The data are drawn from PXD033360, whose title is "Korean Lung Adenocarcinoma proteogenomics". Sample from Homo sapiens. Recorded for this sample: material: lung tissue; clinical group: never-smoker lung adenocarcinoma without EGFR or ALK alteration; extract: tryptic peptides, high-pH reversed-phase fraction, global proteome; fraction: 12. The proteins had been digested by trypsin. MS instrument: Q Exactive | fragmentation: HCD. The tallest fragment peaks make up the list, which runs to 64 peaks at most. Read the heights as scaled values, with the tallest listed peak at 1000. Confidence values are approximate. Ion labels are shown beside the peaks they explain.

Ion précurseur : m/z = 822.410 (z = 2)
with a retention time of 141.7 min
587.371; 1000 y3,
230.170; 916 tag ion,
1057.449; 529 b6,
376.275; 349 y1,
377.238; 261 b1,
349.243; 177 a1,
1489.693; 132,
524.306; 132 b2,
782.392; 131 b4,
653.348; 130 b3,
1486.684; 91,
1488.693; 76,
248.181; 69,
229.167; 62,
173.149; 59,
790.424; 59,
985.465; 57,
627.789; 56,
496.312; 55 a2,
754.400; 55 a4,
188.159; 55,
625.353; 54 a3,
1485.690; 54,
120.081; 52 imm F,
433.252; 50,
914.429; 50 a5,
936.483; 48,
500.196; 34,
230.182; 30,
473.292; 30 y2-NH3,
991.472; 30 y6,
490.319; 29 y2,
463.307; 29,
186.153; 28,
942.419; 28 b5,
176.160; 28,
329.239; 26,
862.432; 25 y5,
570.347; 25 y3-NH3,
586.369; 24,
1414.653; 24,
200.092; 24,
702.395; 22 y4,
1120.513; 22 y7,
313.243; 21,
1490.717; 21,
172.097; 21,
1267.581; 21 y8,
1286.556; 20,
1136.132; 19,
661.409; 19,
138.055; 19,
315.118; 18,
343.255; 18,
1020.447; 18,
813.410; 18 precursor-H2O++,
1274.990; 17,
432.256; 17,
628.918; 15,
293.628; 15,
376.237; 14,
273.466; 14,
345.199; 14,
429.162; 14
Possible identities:
#1 (tmt)-FFEEC(cam)DPNK(tmt) (confidence 99%)
Modifications: a TMT 6/10/11-plex tag on the N-terminus, carbamidomethylation on C5 and a TMT 6/10/11-plex tag on K9
Calculated mass: 1642.8067 Da
Intensity explained: 74%
Cleavages seen: 8 of 8
Protein's organism: Homo sapiens
Residues the ladder does not order: none